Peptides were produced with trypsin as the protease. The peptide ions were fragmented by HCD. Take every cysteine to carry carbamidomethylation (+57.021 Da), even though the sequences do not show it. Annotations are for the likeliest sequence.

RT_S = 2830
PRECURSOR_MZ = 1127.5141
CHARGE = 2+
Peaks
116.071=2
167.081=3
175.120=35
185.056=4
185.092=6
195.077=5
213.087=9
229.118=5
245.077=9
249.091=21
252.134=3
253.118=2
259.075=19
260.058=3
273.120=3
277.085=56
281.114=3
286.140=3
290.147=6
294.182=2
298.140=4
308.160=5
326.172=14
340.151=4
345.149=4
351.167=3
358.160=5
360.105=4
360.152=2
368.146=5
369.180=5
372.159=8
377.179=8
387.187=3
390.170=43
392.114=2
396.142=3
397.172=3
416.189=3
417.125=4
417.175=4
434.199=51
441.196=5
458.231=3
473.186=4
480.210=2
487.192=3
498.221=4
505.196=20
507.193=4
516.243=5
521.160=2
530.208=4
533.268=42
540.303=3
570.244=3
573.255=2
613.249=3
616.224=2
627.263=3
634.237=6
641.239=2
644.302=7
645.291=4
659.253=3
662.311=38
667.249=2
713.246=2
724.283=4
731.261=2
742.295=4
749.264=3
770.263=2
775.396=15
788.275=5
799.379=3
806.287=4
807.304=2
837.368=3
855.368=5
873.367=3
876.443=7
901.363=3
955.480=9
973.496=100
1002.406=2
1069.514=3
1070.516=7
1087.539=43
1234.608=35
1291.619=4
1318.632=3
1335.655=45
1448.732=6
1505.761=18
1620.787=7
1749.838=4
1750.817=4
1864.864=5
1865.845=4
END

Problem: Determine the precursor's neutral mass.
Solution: 2253.014 Da, which is the difference m/z − 1.00728 multiplied by 2.

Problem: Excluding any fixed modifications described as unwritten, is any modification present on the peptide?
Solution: Yes. Modification entry: oxidation on M1.

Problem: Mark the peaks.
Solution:
175.120: y1
213.087: b2-CH4SO
229.118: int. LD
245.077: int. DE
249.091: a2
259.075: b2-H2O
273.120: y2-NH3
277.085: b2
286.140: int. DGL
290.147: y2
326.172: b3-CH4SO
340.151: int. ELD-H2O
358.160: int. ELD
360.105: int. DED
360.152: y3-NH3
372.159: b3-H2O
377.179: y3
387.187: int. DGLT
390.170: b3
416.189: y4-H2O
417.125: int. DEDG
417.175: y4-NH3
434.199: y4
441.196: b4-CH4SO
473.186: int. LDED
505.196: b4
516.243: y5-NH3
533.268: y5
540.303: int. PTLEV
570.244: b5-CH4SO
616.224: b5-H2O
634.237: b5
644.302: y6-H2O
662.311: y6
731.261: b6-H2O
742.295: b7-CH4SO
749.264: b6
775.396: y7
788.275: b7-H2O
806.287: b7
855.368: b8-CH4SO
876.443: y8
901.363: b8-H2O
955.480: y9-H2O
973.496: y9
1002.406: b9-H2O
1070.516: y10-NH3
1087.539: y10
1234.608: y11
1318.632: y12-NH3
1335.655: y12
1448.732: y13
1505.761: y14
1620.787: y15
1749.838: y16
1864.864: y17

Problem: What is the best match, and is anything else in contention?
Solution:
* M[+15.9949]ELDEDGLTFNPTLEVGSDR (secure)

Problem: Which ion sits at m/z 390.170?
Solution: The m/z 390.170 peak is b3, meaning the first 3 residues (MEL), charge 1+.

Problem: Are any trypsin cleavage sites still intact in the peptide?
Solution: No.

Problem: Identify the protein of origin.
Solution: Dynein axonemal heavy chain 17 (DNAH17, Q9UFH2), residues 903 to 922.

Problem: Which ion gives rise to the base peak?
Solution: m/z 973.496, ion y9, the last 9 residues (PTLEVGSDR), charge 1+.